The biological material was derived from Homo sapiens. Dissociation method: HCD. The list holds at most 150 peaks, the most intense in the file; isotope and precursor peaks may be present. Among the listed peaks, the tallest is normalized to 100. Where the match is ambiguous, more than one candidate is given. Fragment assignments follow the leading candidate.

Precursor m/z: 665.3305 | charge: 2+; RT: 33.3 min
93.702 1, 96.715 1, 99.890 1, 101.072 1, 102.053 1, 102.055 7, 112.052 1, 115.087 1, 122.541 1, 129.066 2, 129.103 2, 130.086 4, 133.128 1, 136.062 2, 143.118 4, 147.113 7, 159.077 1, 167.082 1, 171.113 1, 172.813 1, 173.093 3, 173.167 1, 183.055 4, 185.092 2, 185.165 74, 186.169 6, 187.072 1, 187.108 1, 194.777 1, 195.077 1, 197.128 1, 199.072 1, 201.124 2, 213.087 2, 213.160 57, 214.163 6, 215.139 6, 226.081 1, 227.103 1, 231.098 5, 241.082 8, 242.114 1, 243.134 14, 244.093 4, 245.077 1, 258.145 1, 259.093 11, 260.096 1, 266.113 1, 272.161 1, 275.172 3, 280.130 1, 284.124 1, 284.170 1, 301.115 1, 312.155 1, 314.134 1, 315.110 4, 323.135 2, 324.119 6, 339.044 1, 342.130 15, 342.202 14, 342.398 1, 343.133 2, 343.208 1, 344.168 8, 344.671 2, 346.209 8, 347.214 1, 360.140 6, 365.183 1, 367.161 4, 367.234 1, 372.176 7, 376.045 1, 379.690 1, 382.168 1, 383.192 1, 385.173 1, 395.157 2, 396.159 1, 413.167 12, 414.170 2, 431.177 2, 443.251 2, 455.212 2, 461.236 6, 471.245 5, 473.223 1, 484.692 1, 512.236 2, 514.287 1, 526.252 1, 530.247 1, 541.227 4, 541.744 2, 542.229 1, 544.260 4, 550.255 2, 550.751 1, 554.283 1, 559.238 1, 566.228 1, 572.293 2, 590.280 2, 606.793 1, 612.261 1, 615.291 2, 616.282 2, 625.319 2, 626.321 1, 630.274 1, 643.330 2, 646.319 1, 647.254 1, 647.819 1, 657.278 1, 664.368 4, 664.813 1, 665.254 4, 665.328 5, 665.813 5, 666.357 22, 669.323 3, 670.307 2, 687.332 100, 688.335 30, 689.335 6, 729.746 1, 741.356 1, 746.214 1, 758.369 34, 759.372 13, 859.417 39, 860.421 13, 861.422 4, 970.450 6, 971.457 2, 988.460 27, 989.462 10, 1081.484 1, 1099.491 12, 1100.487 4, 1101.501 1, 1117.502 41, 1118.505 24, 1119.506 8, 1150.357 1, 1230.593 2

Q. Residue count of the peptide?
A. Length: 12 residues.

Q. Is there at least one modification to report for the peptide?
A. None.

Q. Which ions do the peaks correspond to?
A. 687.332 = y6, 185.165 = a2, 213.160 = b2, 1117.502 = y10, 859.417 = y8, 758.369 = y7, 688.335 = y6 M+1, 988.460 = y9, 1118.505 = y10 M+1, 342.130 = int. PED, 342.202 = b3, 243.134 = int. LE, 860.421 = y8 M+1, 759.372 = y7 M+1, 1099.491 = y10-18, 413.167 = int. APED, 259.093 = int. EE, 989.462 = y9 M+1, 241.082 = int. EE-18, 344.168 = y6^2+, 1119.506 = y10 M+2, 346.209 = y3, 102.055 = imm(E), 372.176 = int. LEE, 147.113 = y1, 970.450 = y9-18, 461.236 = y4, 215.139 = int. LE-28, 689.335 = y6 M+2, 186.169 = a2 M+1, 324.119 = int. PED-18, 360.140 = int. EET, 214.163 = b2 M+1, 665.328 = parent^2+, 471.245 = b4, 231.098 = int. ET, 541.227 = int. PEDAQ, 861.422 = y8 M+2, 1100.487 = y10-18 M+1, 130.086 = y1-17, 275.172 = y2, 173.093 = int. TA, 669.323 = y6-18, 625.319 = b6-18, 572.293 = b5, 343.133 = int. PED M+1, 550.255 = y10-18^2+, 213.087 = int. ET-18, 643.330 = b6, 431.177 = int. EETA, 1230.593 = y11, 590.280 = y5, 443.251 = a4, 129.103 = y1-18, 414.170 = int. APED M+1, 344.671 = y6^2+ M+1, 971.457 = y9-18 M+1, 670.307 = y6-17, 343.208 = b3 M+1, 227.103 = int. PE, 347.214 = y3 M+1, 542.229 = int. PEDAQ M+1, 550.751 = y10-18^2+ M+1, 626.321 = b6-18 M+1, 159.077 = int. DA-28, 554.283 = b5-18, 606.793 = y11-18^2+, 379.690 = y7^2+, 258.145 = y2-17, 473.223 = int. LEET, 260.096 = int. EE M+1, 245.077 = int. ED, 101.072 = imm(Q), 187.072 = int. DA

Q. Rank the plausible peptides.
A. VLEETAPEDAQK
Confidence in the match: 99%

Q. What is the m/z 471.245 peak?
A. m/z 471.245 is labelled b4, which refers to the first 4 residues (VLEE), charge 1+.

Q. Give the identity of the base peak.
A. m/z 687.332 represents y6, namely the last 6 residues (PEDAQK), charge 1+.

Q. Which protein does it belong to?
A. Ras GTPase-activating protein-binding protein 1 (G3BP1, Q13283), residues 218 to 229.

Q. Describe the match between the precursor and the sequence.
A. By calculation the m/z is 665.3303, which means an error of +0.4 ppm.